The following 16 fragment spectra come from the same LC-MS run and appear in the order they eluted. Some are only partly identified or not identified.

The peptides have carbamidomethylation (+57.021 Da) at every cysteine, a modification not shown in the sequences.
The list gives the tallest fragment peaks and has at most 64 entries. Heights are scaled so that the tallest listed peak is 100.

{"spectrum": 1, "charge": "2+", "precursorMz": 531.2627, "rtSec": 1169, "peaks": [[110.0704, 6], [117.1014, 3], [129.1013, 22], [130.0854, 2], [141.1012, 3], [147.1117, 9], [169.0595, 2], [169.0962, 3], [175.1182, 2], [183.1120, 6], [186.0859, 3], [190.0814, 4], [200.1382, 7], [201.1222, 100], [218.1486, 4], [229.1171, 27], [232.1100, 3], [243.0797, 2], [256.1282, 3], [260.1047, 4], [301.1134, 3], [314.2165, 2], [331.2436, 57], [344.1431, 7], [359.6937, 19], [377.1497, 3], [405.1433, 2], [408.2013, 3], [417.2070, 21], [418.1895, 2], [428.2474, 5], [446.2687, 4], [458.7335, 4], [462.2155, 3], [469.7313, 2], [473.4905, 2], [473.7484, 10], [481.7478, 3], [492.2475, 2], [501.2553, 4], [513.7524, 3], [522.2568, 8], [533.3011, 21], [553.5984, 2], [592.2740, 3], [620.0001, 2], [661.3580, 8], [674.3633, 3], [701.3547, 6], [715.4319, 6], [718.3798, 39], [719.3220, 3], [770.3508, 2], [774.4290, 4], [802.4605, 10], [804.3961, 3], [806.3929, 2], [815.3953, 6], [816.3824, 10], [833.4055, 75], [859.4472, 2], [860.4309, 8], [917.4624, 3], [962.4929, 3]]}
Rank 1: DLDGQSDK[+28.0313]R
Probability correct: 0.90
Peak assignments: y1 = 175.12, internal GQ = 186.09, a2 = 201.12, b2 = 229.12, internal DGQ = 301.11, y2-NH3 = 314.22, y2 = 331.24, b3 = 344.14, y6++ = 359.69, y7-H2O++ = 408.20, y7++ = 417.21, y3 = 446.27, y8++ = 473.75, prec-H2O++ = 522.26, y4 = 533.30, y5 = 661.36, y6-NH3 = 701.35, y6 = 718.38, y7-H2O = 815.40, y7-NH3 = 816.38, y7 = 833.41

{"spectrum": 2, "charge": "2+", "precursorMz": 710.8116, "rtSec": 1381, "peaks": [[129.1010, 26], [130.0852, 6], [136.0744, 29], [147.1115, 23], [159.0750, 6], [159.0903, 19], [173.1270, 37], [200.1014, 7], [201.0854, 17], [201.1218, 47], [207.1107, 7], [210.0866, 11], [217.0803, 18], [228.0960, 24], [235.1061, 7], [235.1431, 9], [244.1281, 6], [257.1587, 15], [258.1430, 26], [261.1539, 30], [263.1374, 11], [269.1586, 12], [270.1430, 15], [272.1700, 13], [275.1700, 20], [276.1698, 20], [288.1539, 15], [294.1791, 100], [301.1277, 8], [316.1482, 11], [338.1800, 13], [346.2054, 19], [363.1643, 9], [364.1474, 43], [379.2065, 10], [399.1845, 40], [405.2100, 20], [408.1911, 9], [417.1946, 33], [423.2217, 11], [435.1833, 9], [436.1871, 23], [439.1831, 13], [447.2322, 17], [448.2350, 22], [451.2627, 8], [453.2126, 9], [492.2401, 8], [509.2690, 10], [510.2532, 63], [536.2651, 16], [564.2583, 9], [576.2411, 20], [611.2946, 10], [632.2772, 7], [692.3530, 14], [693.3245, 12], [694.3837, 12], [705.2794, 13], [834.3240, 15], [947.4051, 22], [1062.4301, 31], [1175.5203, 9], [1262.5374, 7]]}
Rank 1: ASSLDLEEHM[+31.9898]EK
Probability correct: 0.90
Peak assignments: y1-H2O = 129.10, y1-NH3 = 130.09, y1 = 147.11, b2 = 159.08, b3-H2O = 228.10, y2-H2O = 258.14, y3 = 439.18, y4 = 576.24, y5 = 705.28, y6 = 834.32, y7 = 947.41, y8 = 1062.43, y9 = 1175.52, y10 = 1262.54

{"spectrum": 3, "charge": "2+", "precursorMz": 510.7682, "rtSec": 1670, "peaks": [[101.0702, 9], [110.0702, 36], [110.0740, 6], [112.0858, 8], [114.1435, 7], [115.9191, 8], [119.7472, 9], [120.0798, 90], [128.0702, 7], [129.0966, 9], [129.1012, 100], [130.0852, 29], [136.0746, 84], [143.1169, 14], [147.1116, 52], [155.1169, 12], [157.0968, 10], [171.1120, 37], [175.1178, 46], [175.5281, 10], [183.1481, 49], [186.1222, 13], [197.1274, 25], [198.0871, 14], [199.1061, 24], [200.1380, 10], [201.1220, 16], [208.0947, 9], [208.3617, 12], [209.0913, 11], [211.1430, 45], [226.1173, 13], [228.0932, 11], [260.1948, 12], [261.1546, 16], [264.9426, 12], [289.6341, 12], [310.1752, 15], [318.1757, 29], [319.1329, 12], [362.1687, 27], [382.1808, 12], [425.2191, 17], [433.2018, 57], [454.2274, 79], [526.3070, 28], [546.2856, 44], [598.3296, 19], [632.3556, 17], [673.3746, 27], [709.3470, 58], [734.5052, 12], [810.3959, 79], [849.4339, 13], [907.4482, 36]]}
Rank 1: LPTYLN[+0.9840]GNK
Probability correct: 0.98
Peak assignments: y1-H2O = 129.10, y1-NH3 = 130.09, imm. Y = 136.07, y1 = 147.11, internal PT-CO = 171.11, a2 = 183.15, internal PT = 199.11, b2 = 211.14, y2 = 261.15, y3 = 318.18, internal PTY = 362.17, y4 = 433.20, y8++ = 454.23, y5 = 546.29, y6 = 709.35, y7 = 810.40, y8 = 907.45

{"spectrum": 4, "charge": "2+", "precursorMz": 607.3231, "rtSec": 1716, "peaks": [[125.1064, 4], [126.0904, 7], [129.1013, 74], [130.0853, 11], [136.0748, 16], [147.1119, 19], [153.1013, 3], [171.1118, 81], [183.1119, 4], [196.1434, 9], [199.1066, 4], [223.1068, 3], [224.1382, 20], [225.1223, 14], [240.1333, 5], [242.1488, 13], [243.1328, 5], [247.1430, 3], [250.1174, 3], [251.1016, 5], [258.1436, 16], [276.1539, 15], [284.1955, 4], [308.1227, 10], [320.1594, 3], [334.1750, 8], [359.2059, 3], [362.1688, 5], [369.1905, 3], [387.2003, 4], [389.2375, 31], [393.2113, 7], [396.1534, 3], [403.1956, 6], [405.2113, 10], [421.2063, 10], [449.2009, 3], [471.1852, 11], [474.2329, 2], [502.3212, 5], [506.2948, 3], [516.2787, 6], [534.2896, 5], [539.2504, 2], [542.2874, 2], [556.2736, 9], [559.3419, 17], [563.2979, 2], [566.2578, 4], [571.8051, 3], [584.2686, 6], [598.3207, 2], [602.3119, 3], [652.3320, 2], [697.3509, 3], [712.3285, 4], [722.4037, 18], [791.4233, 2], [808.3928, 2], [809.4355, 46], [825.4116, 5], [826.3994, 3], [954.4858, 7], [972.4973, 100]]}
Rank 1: [+42.0106]-AKYSYGILEK
Probability correct: 0.75
Next best: AK[+42.0106]YSYGILEK (0.10)
Peak assignments for the leading candidate: y1-H2O = 129.10, y1-NH3 = 130.09, imm. Y = 136.07, y1 = 147.11, internal GI = 171.11, internal YS-CO = 223.11, b2-H2O = 224.14, b2-NH3 = 225.12, b2 = 242.15, internal LE = 243.13, internal YS = 251.10, y2-H2O = 258.14, y2 = 276.15, internal GIL = 284.20, internal SYG = 308.12, internal YGI = 334.18, b3-H2O = 387.20, y3 = 389.24, b3 = 405.21, internal SYGI = 421.21, internal YSYG = 471.19, b4-H2O = 474.23, y4 = 502.32, y9-NH3++ = 542.29, y5 = 559.34, prec-H2O++ = 598.32, b6 = 712.33, y6 = 722.40, y7-H2O = 791.42, y7 = 809.44, b7 = 825.41, y8-H2O = 954.49, y8 = 972.50

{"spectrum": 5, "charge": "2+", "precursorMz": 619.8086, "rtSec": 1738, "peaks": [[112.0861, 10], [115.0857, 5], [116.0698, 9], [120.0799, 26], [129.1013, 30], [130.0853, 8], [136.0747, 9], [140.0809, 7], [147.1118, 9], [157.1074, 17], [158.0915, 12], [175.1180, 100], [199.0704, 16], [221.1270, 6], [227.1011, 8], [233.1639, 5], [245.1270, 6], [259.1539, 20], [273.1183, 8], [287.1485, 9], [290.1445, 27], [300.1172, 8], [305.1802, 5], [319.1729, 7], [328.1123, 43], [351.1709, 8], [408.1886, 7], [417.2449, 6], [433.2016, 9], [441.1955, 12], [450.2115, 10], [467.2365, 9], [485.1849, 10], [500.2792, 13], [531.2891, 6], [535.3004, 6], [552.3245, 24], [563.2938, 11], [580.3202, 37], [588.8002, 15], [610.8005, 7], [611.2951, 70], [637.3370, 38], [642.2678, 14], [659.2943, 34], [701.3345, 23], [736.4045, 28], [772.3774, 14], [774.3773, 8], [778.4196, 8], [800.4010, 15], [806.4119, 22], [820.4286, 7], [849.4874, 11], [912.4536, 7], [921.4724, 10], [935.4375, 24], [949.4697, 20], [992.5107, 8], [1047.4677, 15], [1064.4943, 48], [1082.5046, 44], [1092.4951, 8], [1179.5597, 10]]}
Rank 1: RFYLPEE[+14.0157]DR
Probability correct: 0.85
Next best: RFYLPE[+14.0157]EDR (0.05)
Peak assignments for the leading candidate: imm. R-NH3 = 112.09, imm. F = 120.08, imm. Y = 136.07, y1-H2O = 157.11, y1-NH3 = 158.09, y1 = 175.12, internal PE = 227.10, y2-NH3 = 273.12, b2-NH3 = 287.15, y2 = 290.14, y3 = 433.20, b3-NH3 = 450.21, b3 = 467.24, internal PEE[+14.0157]D = 485.18, a4 = 552.32, b4-NH3 = 563.29, b4 = 580.32, prec-H2O++ = 610.80, prec-NH3++ = 611.30, y5-NH3 = 642.27, y5 = 659.29, y6 = 772.38, a6 = 778.42, b6 = 806.41, a7 = 921.47, y7 = 935.44, b7 = 949.47, b8-NH3 = 1047.47, b8 = 1064.49, y8 = 1082.50

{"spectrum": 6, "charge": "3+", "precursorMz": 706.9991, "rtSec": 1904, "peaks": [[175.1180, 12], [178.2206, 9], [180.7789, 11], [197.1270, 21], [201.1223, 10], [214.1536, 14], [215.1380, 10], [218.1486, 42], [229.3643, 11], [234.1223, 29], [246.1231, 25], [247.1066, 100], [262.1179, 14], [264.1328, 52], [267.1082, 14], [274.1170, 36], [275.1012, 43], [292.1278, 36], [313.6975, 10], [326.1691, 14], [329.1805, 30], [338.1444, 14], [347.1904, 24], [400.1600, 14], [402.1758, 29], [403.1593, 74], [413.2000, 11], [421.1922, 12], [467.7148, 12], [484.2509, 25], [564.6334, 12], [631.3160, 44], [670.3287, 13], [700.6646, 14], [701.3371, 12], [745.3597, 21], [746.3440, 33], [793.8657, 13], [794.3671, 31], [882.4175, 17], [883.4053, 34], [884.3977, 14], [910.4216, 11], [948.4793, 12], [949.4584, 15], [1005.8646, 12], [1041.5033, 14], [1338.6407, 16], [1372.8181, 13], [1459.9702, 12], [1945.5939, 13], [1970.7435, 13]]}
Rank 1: QYQITM[+15.9949]LDNLHN[+0.9840]FHEAK
Probability correct: 0.55
Next best: QYQITM[+15.9949]LDN[+0.9840]LHNFHEAK (0.40)
Peak assignments for the leading candidate: internal IT-H2O = 197.13, y2-NH3 = 201.12, internal IT = 215.14, y2 = 218.15, a2 = 264.13, internal HE = 267.11, b2-H2O = 274.12, b2-NH3 = 275.10, b2 = 292.13, y3-H2O = 329.18, internal HEA = 338.14, y3 = 347.19, internal HN[+0.9840]F = 400.16, b3-H2O = 402.18, b3-NH3 = 403.16, y4 = 484.25, y5 = 631.32, y6 = 746.34, y13++ = 793.87, y7 = 883.41, y11 = 1338.64

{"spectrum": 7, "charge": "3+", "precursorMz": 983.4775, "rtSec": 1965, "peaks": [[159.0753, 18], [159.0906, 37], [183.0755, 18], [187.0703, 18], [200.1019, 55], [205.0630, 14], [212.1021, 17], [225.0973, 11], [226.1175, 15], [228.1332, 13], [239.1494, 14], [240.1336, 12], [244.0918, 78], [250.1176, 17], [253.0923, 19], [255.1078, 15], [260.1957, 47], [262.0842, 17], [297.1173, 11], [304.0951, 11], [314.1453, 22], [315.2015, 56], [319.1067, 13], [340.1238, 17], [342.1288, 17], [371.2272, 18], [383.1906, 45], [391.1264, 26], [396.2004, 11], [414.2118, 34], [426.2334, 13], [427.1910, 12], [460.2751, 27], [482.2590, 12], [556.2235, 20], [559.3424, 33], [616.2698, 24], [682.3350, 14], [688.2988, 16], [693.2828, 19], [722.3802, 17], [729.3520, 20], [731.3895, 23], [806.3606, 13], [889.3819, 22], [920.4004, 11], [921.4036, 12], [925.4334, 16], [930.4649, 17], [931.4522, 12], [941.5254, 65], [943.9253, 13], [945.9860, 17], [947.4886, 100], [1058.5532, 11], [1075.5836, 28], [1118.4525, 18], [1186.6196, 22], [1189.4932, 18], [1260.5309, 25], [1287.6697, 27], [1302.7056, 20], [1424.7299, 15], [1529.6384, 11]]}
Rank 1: LYHSDICNN[+0.9840]AAWTVVQKPQNSNFIK
Probability correct: 0.70
Next best: LYHSDICN[+0.9840]NAAWTVVQKPQNSNFIK (0.30)
Peak assignments for the leading candidate: imm. W = 159.09, y2 = 260.20, internal HSD = 340.12, b3-H2O = 396.20, b3 = 414.21, internal PQNS = 427.19, b5 = 616.27, internal PQNSNF = 688.30, y6 = 722.38, b6 = 729.35, b7 = 889.38, y8-NH3 = 930.46, y8 = 947.49, y9-NH3 = 1058.55, y9 = 1075.58, b9 = 1118.45, y10-NH3 = 1186.62, b10 = 1189.49, b11 = 1260.53, y11 = 1302.71, b13-H2O = 1529.64

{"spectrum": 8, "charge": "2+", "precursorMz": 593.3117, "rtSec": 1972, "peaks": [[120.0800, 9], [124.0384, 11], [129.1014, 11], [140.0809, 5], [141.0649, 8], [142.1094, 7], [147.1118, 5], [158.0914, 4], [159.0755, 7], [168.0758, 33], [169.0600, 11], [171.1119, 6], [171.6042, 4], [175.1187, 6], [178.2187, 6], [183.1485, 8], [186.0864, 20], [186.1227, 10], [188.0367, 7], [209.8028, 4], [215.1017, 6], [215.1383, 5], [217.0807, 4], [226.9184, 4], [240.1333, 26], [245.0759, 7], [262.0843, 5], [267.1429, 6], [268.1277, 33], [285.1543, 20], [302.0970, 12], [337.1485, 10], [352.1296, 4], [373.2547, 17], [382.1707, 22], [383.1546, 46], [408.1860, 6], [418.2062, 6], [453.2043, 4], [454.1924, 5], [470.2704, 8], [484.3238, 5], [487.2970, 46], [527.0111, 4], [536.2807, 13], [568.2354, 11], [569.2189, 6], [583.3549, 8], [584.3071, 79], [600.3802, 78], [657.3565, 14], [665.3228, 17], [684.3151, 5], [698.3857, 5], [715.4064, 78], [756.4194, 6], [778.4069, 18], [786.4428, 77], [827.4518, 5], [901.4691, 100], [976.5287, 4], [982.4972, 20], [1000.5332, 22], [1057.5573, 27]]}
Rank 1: QGVDADINGLR[+28.0313]
Probability correct: 0.55
Peak assignments: a2 = 158.09, b2-H2O = 168.08, b2-NH3 = 169.06, internal GL = 171.11, b2 = 186.09, y1-NH3 = 186.12, internal VD = 215.10, b3-H2O = 267.14, b3-NH3 = 268.13, b3 = 285.15, internal DAD = 302.10, y3 = 373.25, b4-H2O = 382.17, b4-NH3 = 383.15, b5-H2O = 453.20, b5-NH3 = 454.19, y4-NH3 = 470.27, y4 = 487.30, b6-H2O = 568.24, b6-NH3 = 569.22, y5-NH3 = 583.35, prec-H2O++ = 584.31, y5 = 600.38, y6-NH3 = 698.39, y6 = 715.41, y7 = 786.44, y8 = 901.47, y9 = 1000.53, y10 = 1057.56

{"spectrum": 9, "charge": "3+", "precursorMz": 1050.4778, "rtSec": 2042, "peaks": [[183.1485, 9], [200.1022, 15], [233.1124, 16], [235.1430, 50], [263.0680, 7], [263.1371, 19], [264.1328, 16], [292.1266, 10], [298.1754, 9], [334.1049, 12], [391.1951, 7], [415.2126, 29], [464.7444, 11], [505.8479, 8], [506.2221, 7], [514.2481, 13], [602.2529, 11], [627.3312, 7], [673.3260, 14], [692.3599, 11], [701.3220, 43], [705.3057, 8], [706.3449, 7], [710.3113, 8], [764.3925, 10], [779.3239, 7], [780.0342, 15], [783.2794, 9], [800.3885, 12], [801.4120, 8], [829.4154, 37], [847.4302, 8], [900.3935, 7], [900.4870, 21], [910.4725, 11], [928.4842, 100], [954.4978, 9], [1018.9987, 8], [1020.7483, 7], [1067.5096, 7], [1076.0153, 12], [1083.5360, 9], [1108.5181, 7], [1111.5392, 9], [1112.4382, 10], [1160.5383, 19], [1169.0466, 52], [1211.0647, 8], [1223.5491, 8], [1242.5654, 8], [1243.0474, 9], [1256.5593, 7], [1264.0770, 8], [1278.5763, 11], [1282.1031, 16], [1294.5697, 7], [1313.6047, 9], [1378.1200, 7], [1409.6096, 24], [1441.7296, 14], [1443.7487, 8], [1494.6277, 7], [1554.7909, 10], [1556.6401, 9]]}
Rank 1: KVSETFHVPTVTDIHTNEDADM[+15.9949]AAQYVD
Probability correct: 0.90
Peak assignments: internal AQ = 200.10, y2 = 233.11, internal YV-CO = 235.14, internal DM[+15.9949] = 263.07, internal YV = 263.14, internal QY-CO = 264.13, internal QY = 292.13, b3-NH3 = 298.18, internal ADM[+15.9949] = 334.10, internal QYV = 391.20, b7++ = 415.21, b8++ = 464.74, y4-H2O = 506.22, internal PTVTD = 514.25, internal PTVTDI = 627.33, b6 = 692.36, b7 = 829.42, a8 = 900.49, b8-H2O = 910.47, b8 = 928.48, b19-NH3++ = 1067.51, b19++ = 1076.02, b20++ = 1111.54, b21-NH3++ = 1160.54, b21++ = 1169.05, b22++ = 1242.57, y23-NH3++ = 1294.57, b24++ = 1313.60, y25-NH3++ = 1409.61, b13 = 1441.73

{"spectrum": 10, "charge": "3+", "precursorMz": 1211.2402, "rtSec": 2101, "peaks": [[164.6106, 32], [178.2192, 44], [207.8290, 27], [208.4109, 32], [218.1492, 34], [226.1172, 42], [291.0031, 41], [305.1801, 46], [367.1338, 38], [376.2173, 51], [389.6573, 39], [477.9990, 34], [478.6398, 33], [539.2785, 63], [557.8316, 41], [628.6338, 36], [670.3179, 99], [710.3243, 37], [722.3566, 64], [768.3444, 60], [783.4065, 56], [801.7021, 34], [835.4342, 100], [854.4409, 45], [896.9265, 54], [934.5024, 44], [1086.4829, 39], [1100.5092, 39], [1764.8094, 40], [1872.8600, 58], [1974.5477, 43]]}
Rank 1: LNKDNHIVYSLHGDGELQEGQNWEAIMYASAK with an M+1 precursor
Probability correct: 0.90
Peak assignments: y2 = 218.15, y3 = 305.18, internal DNH = 367.13, y4 = 376.22, y5 = 539.28, y6 = 670.32, b6 = 722.36, y7 = 783.41, b7 = 835.43, y8 = 854.44, b16++ = 896.93, b8 = 934.50

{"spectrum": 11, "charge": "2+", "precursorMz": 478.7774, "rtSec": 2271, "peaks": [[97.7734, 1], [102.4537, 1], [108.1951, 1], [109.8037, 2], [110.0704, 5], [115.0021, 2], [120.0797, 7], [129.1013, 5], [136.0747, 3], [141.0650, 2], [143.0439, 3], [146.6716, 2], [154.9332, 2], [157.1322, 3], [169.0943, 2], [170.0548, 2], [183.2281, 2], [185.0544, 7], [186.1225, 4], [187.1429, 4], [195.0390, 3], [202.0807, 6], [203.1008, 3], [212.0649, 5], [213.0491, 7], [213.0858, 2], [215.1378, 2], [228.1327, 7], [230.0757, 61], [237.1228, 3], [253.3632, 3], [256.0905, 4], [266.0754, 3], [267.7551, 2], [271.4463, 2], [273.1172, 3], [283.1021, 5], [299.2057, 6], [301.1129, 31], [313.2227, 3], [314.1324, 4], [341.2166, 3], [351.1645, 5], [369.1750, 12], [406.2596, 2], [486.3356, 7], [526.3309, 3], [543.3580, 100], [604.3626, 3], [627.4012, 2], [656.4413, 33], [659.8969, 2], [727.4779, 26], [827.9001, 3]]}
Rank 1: DNAIGGLLR[+28.0313]
Probability correct: 0.90
Peak assignments: y1-NH3 = 186.12, a2 = 202.08, b2-H2O = 212.06, b2-NH3 = 213.05, internal IGG = 228.13, b2 = 230.08, a3 = 273.12, b3-H2O = 283.10, y2-NH3 = 299.21, b3 = 301.11, internal IGGL = 341.22, y4 = 486.34, y5-NH3 = 526.33, y5 = 543.36, y6 = 656.44, y7 = 727.48

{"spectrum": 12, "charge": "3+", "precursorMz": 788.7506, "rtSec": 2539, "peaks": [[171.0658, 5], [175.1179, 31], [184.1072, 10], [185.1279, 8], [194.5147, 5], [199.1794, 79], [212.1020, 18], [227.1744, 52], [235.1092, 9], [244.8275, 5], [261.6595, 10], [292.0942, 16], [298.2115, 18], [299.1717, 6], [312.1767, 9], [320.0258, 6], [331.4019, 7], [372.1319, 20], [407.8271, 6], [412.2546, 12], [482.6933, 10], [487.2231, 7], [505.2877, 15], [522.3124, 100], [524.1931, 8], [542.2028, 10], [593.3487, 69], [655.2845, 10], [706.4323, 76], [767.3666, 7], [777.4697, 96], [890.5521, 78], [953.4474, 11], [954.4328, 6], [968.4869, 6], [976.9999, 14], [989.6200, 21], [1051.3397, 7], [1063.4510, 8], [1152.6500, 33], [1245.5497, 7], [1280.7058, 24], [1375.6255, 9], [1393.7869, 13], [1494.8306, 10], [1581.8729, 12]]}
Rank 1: IIANPNCSTIQM[+31.9898]VLALAPLHR
Probability correct: 0.90
Peak assignments: y1 = 175.12, internal NP-CO = 184.11, internal IA = 185.13, a2 = 199.18, internal NP = 212.10, b2 = 227.17, y4++ = 261.66, internal QM[+31.9898] = 292.09, b3 = 298.21, internal IAN = 299.17, y2 = 312.18, internal PNC = 372.13, b4 = 412.25, y4-NH3 = 505.29, y4 = 522.31, y5 = 593.35, y6 = 706.43, y7 = 777.47, y8 = 890.55, b9-H2O = 953.45, b9-NH3 = 954.43, y17-NH3++ = 968.49, y17++ = 977.00, y9 = 989.62, y10 = 1152.65, y11 = 1280.71, b12 = 1375.63, y12 = 1393.79, y13 = 1494.83, y14 = 1581.87

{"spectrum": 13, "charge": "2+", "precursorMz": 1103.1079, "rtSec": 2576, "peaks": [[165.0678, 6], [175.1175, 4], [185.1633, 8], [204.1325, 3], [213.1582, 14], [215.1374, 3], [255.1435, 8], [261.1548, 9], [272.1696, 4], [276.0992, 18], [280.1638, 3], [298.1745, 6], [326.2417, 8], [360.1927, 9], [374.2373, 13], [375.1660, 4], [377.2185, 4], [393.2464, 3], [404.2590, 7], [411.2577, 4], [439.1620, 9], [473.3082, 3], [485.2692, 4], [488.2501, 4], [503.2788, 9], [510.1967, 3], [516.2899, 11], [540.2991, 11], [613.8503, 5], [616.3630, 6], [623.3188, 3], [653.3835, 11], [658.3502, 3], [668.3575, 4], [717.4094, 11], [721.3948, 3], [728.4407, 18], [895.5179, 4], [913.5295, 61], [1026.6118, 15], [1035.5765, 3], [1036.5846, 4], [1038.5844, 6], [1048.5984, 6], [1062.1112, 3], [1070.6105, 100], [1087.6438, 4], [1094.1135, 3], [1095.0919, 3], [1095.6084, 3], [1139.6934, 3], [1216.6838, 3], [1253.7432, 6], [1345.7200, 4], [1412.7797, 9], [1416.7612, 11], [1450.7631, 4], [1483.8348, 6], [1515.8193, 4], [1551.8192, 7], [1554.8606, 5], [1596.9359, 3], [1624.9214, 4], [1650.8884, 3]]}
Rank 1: LVLFVTGM[+15.9949]TNIRDVIPFPR with an M+1 precursor
Probability correct: 0.90
Peak assignments: y1 = 175.12, a2 = 185.16, b2 = 213.16, y2-NH3 = 255.14, y2 = 272.17, b3 = 326.24, b4 = 473.31, y4 = 516.29, y10++ = 613.85, y6 = 728.44, prec-CH4SO++ = 1070.61, b13-CH4SO = 1412.78, b15-CH4SO = 1624.92

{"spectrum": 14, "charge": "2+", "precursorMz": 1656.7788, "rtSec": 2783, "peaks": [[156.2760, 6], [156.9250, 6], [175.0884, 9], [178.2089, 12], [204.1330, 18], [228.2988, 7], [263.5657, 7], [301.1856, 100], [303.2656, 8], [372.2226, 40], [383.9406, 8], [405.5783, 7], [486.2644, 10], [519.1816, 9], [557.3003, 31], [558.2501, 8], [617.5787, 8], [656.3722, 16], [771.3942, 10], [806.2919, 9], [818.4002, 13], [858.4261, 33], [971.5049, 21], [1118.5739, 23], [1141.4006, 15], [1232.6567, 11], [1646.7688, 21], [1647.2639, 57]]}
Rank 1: AMEASSNDYGDLPTVLSGNSAIFISDVANAPGK with an M+1 precursor
Probability correct: 0.85
Peak assignments: a2 = 175.09, y2 = 204.13, y3 = 301.19, y4 = 372.22, y5 = 486.26, y6 = 557.30, y7 = 656.37, y8 = 771.39, b8 = 806.29, y9 = 858.43, y10 = 971.50, y11 = 1118.57, b11 = 1141.40, prec-H2O++ = 1647.26

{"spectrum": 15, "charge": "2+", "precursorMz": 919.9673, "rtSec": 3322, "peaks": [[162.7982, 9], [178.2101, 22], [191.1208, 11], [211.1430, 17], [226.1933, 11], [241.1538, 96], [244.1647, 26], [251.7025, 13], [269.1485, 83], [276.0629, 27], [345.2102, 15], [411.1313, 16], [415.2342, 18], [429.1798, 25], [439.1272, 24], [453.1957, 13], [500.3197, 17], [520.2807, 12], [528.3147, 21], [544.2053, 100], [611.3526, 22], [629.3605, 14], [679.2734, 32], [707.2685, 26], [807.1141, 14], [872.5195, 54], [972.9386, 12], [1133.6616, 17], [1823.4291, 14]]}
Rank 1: [+26.0157]-IECDYFIPLFGLTPK
Probability correct: 0.90
Peak assignments: internal IP = 211.14, a2 = 241.15, y2 = 244.16, b2 = 269.15, internal CD = 276.06, y3 = 345.21, internal PLFG = 415.23, b3 = 429.18, internal CDY = 439.13, internal PLFGL = 528.31, b4 = 544.21, internal PLFGLT = 629.36, a5 = 679.27, b5 = 707.27, y8 = 872.52

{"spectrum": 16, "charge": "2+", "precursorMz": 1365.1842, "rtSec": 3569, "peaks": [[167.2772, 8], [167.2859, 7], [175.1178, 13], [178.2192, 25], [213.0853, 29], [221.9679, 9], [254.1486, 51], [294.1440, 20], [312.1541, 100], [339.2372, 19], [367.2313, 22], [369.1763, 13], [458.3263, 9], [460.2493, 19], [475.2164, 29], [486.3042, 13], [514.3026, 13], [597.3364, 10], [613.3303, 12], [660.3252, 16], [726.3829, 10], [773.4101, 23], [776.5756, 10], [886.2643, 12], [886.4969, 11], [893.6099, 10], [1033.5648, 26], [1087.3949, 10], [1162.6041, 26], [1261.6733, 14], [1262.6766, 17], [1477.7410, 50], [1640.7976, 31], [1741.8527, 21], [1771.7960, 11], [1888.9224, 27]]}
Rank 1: DPVYPGVLFTYSEVEFLLAEAAE[+14.0157]R
Probability correct: 0.85
Peak assignments: y1 = 175.12, b2 = 213.09, internal PGV = 254.15, b3-H2O = 294.14, b3 = 312.15, internal PGVL = 367.23, y4 = 460.25, b4 = 475.22, internal PGVLF = 514.30, internal PVYPGV = 613.33, y6 = 660.33, y7 = 773.41, y8 = 886.50, y9 = 1033.56, y10 = 1162.60, y11 = 1261.67, y11 isotope = 1262.68, y13 = 1477.74, y14 = 1640.80, y15 = 1741.85, y16 = 1888.92

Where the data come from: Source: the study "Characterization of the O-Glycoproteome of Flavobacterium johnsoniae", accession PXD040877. The origin of the sample is Flavobacterium johnsoniae UW101. Recorded for this sample: strain: UW101; material: soluble fraction; extract: SDS-PAGE gel bands, trypsin digest. The proteins underwent trypsin digestion. The spectra were recorded on Orbitrap Fusion Lumos.